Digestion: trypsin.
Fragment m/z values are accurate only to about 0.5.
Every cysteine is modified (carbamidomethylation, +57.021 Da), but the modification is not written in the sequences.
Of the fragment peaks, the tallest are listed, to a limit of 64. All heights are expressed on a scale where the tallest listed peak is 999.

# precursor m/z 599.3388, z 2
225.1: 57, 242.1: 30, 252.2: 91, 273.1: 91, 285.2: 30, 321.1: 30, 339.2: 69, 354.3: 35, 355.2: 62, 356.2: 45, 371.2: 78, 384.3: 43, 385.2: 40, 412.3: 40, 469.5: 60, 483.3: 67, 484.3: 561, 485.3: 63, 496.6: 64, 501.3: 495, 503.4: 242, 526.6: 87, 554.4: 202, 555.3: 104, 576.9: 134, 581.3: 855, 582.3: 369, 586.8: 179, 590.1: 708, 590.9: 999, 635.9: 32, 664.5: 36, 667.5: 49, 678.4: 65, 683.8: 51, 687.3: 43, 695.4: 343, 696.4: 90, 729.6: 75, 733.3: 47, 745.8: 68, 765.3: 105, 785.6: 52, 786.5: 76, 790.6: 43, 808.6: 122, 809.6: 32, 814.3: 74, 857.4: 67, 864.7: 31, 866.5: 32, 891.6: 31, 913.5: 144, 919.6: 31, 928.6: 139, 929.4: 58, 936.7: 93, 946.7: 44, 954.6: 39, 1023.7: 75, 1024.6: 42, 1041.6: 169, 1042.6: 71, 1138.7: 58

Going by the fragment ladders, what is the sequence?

For the precursor at m/z 599.3388 in charge state 2+, the neutral mass is 1196.663 Da.

y series | from C-terminus | start H2O + H+ (19.018):
y(n) 503.4: +484.4 = a gap, left open
y(n) 729.6: +226.2 = a gap (could be E + P, or L/I + L/I, in either order)
y(n) 786.5: +56.9 = G
y(n) 928.6: +142.1 = perhaps A + A
y(n) 1041.6: +113.0 = L/I
Last y ion to MH+: 156.1 = R

Start at 1.007 (a proton) and follow the b series from the N-terminus:
b(n) 412.3: +411.3 = a gap, left open
b(n) 469.5: +57.2 = G
b(n) 695.4: +225.9 = a gap (could be E + P, or L/I + L/I, in either order)
b(n) 808.6: +113.2 = L/I
b(n) 936.7: +128.1 = K/Q
Mass difference, last b ion to MH+ minus H2O: 243.0 = a gap (could be D + K/Q, or E + N, or G + W, or R + S, in either order)

These singly charged ions give only part of the sequence: RL[142.1]G[225.9]L(K/Q)[243.0]. I and L are not distinguished.

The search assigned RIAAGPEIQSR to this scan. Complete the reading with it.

AA accounts for the 142.1 gap (calc. 142.074).
PE accounts for the 225.9 gap (calc. 226.095).
SR accounts for the 243.0 gap (calc. 243.133).
Whole peptide: calculated 1196.663 Da, measured 1196.663.

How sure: 99%
Ion assignments: 252.2 (b2-H2O+) | 384.3 (a4+) | 412.3 (b4+) | 469.5 (b5+) | 503.4 (y4+) | 590.1 (p-H2O++) | 667.5 (a7+) | 678.4 (b7-NH3+) | 695.4 (b7+) | 696.4 (b7+ iso1) | 729.6 (y6+) | 786.5 (y7+) | 790.6 (b8-H2O+) | 808.6 (b8+) | 809.6 (b8+ iso1) | 919.6 (b9-NH3+) | 928.6 (y9+) | 929.4 (y9+ iso1) | 936.7 (b9+) | 1041.6 (y10+) | 1042.6 (y10+ iso1)